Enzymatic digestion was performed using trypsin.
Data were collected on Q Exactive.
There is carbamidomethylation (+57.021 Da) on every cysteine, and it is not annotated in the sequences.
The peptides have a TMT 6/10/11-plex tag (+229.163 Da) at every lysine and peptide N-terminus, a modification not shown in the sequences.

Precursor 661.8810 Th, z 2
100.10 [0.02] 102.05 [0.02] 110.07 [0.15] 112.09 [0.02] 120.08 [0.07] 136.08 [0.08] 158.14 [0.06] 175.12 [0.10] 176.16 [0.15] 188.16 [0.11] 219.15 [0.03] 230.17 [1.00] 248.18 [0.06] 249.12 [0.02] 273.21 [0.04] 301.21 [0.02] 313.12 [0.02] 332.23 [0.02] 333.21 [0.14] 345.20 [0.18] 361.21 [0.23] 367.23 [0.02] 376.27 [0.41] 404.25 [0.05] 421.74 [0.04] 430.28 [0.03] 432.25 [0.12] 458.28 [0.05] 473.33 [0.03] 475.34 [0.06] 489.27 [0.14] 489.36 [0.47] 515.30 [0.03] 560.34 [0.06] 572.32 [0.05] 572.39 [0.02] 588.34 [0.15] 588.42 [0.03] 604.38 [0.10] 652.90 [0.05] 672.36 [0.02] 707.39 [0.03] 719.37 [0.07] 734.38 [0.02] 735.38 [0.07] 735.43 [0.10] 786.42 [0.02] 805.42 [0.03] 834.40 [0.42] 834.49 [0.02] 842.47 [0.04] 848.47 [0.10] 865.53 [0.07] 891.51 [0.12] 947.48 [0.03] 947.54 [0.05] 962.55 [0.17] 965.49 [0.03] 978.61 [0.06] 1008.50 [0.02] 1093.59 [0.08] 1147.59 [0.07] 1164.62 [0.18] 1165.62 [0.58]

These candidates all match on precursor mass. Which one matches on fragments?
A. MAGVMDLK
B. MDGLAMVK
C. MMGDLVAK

Option: A; peptide: MAGVMDLK.

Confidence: 99%
Peak annotations:
ion	m/z
intact tag	230.17
a1	333.21
b1	361.21
y1	376.27
a2	404.25
b2	432.25
b3	489.27
y2	489.36
a4	560.34
b4	588.34
y3	604.38
b5	719.37
y4	735.43
b6	834.40
y5	834.49
y6	891.51
y7	962.55